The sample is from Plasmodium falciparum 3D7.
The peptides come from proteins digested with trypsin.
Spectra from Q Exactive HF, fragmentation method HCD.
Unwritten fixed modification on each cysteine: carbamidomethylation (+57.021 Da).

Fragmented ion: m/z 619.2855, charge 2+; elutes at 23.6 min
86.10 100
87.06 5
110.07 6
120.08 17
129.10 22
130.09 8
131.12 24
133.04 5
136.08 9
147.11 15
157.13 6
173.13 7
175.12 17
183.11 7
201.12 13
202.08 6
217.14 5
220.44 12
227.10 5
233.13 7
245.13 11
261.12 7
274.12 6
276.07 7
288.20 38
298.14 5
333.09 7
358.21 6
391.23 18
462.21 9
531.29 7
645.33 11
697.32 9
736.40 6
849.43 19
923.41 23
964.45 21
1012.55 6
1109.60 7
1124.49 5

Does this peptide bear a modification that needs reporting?
No modifications to list.

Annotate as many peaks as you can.
175.12 (y(1) +R) | 288.20 (y(2) +L) | 531.29 (y(5) +GAD) | 645.33 (y(6) +N) | 849.43 (y(8) +GF) | 964.45 (y(9) +D) | 1124.49 (y(10) +C) | 274.12 (b(2) +LC) | 276.07 (int(CD)) | 333.09 (int(CDG)) | 86.10 (L/I immonium) | 87.06 (N immonium) | 120.08 (F immonium) | 133.04 (C(cam) immonium)

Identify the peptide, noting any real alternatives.
LCDGFNGADLR
Probability: 99%
Alternative assignments: nothing close